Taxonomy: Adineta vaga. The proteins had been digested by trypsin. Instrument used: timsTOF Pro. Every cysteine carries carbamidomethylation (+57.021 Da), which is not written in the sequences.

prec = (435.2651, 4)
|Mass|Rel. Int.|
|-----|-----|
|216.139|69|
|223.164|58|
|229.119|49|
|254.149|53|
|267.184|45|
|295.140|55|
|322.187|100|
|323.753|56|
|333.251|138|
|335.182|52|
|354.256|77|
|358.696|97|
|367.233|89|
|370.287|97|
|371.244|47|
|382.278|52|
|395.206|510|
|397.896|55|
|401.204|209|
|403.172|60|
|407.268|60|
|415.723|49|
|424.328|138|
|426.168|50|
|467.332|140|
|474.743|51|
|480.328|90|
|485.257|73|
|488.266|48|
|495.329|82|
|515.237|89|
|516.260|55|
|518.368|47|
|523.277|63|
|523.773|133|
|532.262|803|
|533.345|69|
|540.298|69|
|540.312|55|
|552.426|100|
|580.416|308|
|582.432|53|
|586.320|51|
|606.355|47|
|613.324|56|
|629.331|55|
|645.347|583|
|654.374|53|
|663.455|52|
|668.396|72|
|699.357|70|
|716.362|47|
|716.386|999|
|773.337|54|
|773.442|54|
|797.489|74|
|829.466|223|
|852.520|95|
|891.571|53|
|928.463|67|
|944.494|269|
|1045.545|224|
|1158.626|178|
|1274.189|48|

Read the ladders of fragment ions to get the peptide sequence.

Precursor (4+) at m/z 435.2651: neutral mass 1737.031 Da.

Here is the y series, read from the C-terminus and starting from water plus a proton (19.018):
y? 395.206: +376.188 = a gap, left open
y? 532.262: +137.056 = H
y? 645.347: +113.085 = L/I
y? 716.386: +71.039 = A
y? 829.466: +113.080 = L/I
y? 944.494: +115.028 = D
y? 1045.545: +101.051 = T
y? 1158.626: +113.081 = L/I
Subtracting the last y ion from MH+: 579.41 = a gap, left open

b ladder, starting at 1.007 for a proton, read from the N-terminus:
b? 370.287: +369.280 = a gap, left open
b? 467.332: +97.045 = P
b? 580.416: +113.084 = L/I

The steps fix {369.280}PLLTDLALH{376.188}, where a mass stands for residues that they leave open. Any L could be I.

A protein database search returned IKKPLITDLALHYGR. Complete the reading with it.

369.280 = IKK (calculated 369.274)
376.188 = YGR (calculated 376.186)
Its calculated mass is 1737.030 Da, and the precursor gives 1737.031.

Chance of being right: 99%
Labelled peaks: 229.119 [DL internal] | 322.187 [ALH internal] | 358.696 [y6++] | 370.287 [b3+] | 395.206 [y3+] | 401.204 [TDLA internal] | 467.332 [b4+] | 515.237 [y4-NH3+] | 523.277 [y9++] | 532.262 [y4+] | 552.426 [a5+] | 580.416 [b5+] | 645.347 [y5+] | 699.357 [y6-NH3+] | 716.386 [y6+] | 829.466 [y7+] | 891.571 [b8-H2O+] | 944.494 [y8+] | 1045.545 [y9+] | 1158.626 [y10+]